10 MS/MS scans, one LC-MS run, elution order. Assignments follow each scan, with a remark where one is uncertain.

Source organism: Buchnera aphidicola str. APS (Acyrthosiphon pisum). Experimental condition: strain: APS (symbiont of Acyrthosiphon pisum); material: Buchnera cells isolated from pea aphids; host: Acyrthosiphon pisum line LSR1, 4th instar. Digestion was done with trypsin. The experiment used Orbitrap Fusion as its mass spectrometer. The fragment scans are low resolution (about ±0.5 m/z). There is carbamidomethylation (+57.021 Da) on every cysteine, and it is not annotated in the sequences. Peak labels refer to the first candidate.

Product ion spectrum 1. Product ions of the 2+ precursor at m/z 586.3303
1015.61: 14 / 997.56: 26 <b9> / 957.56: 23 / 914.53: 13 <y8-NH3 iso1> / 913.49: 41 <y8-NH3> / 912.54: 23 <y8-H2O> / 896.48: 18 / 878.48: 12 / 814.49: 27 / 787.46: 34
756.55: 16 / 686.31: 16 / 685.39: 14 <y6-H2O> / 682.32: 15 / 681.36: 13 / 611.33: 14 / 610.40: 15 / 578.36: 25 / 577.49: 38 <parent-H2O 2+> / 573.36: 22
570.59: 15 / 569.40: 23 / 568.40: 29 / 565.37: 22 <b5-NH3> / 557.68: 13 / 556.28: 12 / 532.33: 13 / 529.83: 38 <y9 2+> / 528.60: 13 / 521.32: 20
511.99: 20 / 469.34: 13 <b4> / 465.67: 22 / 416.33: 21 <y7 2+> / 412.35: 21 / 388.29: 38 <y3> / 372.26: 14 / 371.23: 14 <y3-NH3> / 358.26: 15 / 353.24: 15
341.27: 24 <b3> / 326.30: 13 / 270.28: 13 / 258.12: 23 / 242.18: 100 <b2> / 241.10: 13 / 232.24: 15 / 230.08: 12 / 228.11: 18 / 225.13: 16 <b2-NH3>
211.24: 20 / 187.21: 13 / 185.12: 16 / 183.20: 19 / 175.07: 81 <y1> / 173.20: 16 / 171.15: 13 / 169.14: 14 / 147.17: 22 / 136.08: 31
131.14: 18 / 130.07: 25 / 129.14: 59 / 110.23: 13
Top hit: IQVQLSDGRR, 0.90
Formula: C48H86N18O16
From protein: Probable serine protease do-like (degP, P57322)

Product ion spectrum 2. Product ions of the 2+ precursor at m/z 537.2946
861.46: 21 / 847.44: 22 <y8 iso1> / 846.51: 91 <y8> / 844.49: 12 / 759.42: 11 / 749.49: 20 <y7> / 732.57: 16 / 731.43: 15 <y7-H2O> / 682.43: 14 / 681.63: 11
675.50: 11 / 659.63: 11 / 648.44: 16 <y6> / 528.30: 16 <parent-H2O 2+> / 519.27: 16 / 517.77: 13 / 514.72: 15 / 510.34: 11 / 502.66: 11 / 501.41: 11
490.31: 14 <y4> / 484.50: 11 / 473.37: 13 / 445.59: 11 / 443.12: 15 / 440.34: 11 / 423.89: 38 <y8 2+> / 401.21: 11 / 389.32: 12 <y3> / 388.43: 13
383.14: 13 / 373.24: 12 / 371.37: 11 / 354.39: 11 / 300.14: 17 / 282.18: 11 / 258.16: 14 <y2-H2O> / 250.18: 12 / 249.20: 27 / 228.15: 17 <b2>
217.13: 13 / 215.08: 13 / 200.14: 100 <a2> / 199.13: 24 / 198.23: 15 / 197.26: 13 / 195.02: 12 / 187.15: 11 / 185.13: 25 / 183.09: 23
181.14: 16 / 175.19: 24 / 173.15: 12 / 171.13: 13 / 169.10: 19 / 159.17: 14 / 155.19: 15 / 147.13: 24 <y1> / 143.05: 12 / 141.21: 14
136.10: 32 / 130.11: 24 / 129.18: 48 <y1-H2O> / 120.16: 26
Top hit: NIPTSATLEK, 0.90
Formula: C46H80N12O17
From protein: Argininosuccinate synthase (argG, Q8KA60)

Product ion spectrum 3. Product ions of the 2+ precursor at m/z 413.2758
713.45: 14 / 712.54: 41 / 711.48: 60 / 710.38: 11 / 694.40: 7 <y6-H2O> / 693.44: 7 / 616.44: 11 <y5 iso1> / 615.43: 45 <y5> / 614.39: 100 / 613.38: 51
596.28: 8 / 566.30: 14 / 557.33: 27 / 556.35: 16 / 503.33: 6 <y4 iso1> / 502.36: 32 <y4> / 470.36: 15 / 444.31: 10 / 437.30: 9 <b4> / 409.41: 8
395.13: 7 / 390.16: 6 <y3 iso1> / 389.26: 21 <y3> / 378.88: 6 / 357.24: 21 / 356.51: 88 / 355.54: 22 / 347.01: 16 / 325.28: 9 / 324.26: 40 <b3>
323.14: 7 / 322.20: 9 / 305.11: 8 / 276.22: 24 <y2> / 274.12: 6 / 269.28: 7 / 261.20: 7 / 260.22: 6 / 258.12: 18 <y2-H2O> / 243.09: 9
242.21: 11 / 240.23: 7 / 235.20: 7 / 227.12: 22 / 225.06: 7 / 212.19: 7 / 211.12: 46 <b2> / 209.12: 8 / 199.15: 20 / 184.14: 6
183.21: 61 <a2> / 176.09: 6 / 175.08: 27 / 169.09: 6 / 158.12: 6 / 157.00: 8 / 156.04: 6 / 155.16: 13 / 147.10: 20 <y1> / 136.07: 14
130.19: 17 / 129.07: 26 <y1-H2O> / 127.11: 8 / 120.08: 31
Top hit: IPLLIEK, 0.95
Formula: C40H72N8O10
From protein: Small ribosomal subunit protein bS6 (rpsF, P57627)

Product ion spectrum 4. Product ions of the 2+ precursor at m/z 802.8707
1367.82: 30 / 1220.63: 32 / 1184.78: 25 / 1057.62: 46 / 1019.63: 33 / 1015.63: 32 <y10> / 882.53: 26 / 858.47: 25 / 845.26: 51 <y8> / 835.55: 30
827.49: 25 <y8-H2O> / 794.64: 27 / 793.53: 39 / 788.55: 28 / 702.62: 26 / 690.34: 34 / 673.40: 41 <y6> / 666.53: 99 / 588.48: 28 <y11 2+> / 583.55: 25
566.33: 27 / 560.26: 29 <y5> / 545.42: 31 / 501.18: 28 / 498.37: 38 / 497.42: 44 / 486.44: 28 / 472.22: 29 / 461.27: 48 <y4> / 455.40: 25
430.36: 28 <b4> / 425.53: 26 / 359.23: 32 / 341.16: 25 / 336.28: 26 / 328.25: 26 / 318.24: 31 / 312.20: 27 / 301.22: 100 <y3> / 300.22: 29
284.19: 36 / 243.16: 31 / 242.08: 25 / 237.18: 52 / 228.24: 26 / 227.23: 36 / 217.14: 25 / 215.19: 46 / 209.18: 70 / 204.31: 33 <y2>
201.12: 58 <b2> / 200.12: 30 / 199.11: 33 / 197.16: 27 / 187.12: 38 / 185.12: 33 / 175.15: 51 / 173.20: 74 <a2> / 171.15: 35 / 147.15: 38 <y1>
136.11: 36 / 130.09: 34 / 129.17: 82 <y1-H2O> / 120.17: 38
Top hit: LSNDCGLDGIVCPGK, 0.98
Formula: C65H109N19O24S2
From protein: Orotidine 5'-phosphate decarboxylase (pyrF, P57358)

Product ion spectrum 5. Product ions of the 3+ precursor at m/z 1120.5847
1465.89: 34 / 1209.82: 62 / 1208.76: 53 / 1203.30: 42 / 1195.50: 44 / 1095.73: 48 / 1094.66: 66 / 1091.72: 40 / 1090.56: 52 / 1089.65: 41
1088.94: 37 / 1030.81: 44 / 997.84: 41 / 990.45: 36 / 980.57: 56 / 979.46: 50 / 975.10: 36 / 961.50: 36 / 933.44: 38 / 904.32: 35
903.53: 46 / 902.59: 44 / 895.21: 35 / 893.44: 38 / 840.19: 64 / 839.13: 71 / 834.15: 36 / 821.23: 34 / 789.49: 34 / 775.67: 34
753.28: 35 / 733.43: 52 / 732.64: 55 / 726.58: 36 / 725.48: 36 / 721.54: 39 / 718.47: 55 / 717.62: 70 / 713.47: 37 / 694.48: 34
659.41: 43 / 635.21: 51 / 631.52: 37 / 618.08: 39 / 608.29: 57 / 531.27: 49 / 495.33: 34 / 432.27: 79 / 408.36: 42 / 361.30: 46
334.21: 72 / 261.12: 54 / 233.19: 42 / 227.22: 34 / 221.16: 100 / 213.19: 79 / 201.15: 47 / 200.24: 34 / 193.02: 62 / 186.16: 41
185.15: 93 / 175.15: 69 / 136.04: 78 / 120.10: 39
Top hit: none found

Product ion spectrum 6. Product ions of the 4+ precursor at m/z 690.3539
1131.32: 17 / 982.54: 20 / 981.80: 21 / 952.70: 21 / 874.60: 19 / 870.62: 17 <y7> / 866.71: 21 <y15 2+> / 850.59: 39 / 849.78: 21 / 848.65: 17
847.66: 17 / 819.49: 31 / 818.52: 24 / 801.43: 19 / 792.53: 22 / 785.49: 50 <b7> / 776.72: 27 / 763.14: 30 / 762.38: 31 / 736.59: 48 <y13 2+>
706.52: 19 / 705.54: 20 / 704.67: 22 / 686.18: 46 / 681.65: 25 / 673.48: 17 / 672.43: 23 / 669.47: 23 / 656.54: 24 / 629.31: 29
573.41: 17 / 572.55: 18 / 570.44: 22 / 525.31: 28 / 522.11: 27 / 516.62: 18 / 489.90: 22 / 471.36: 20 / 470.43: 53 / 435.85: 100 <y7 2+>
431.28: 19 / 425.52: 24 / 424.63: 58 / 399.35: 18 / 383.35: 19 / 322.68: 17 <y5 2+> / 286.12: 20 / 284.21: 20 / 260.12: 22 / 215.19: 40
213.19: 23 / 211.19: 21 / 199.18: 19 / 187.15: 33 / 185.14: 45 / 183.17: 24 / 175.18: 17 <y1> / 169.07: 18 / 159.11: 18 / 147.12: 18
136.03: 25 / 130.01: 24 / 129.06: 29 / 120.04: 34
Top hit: TDLDKLVIEMETNGTIDPEEAIRR, 0.90
Formula: C116H196N32O43S
From protein: DNA-directed RNA polymerase subunit alpha (rpoA, P57566)

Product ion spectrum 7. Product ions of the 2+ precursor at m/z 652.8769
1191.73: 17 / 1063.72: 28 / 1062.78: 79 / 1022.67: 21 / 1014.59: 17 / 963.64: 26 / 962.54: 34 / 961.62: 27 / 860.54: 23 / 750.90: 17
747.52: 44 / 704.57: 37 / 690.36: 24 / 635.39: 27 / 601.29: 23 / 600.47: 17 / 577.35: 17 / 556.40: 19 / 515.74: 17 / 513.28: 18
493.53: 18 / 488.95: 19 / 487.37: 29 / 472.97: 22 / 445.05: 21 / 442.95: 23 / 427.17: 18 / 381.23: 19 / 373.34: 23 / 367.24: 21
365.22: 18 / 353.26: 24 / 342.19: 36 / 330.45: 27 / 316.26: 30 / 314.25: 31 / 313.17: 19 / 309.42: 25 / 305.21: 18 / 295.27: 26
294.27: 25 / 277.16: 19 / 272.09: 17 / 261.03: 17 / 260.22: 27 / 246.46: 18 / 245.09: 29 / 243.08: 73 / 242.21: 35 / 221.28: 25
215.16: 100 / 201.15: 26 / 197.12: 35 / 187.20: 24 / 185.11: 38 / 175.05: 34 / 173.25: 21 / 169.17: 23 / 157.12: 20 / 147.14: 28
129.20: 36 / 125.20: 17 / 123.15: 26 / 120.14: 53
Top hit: none found

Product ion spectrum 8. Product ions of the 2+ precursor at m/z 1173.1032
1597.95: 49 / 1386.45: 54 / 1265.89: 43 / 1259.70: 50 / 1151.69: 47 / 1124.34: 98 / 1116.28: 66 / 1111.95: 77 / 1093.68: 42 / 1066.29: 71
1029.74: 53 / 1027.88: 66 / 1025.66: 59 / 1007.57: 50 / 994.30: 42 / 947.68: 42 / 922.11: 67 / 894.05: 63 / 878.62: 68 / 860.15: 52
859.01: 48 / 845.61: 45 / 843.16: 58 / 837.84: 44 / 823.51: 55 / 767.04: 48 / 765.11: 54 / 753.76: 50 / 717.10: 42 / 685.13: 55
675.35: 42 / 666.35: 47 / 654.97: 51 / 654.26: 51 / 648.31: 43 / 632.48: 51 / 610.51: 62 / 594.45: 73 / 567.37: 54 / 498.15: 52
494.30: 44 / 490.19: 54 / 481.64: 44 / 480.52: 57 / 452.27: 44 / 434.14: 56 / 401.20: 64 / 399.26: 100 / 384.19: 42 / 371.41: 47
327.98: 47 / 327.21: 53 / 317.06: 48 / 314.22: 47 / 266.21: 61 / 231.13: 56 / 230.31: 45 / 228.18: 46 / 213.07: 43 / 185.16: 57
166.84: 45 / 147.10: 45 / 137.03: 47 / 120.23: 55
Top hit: no peptide assigned

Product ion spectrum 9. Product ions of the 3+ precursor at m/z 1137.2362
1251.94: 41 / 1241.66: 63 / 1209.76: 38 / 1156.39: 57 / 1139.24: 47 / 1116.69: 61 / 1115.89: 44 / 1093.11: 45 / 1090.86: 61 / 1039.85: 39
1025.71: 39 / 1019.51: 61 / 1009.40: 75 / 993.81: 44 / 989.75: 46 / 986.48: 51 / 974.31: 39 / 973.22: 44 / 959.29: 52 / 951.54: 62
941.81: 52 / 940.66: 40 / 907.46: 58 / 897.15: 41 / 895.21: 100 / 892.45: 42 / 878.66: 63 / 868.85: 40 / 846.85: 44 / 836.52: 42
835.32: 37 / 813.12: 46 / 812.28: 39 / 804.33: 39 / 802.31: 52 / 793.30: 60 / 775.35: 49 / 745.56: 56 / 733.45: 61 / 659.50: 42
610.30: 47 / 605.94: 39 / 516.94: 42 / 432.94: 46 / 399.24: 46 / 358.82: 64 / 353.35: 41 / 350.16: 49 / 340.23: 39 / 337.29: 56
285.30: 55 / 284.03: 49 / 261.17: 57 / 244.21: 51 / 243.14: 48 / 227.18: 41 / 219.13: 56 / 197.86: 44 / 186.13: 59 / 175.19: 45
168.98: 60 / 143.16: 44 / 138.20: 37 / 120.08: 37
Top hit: unidentified

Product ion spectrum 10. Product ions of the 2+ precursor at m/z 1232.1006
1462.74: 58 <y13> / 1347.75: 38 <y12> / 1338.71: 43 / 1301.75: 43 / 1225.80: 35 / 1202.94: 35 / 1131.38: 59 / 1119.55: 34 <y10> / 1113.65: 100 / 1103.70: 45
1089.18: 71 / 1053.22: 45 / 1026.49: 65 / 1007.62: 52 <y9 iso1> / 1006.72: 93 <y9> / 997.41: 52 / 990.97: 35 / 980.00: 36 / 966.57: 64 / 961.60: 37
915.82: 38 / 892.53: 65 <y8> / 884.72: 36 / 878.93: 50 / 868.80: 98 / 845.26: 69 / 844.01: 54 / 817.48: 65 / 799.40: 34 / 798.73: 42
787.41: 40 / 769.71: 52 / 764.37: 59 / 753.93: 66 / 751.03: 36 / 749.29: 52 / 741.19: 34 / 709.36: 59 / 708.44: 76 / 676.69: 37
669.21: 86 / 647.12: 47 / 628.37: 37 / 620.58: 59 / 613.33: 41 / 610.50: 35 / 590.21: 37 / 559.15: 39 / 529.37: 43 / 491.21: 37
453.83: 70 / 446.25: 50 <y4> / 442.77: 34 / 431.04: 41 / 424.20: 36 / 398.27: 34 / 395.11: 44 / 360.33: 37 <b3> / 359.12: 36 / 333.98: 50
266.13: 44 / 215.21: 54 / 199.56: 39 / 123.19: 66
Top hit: MDLIQAESIDDLINSETELSAR, 0.90
Formula: C102H171N27O41S
From protein: tRNA modification GTPase MnmE (mnmE, P57132)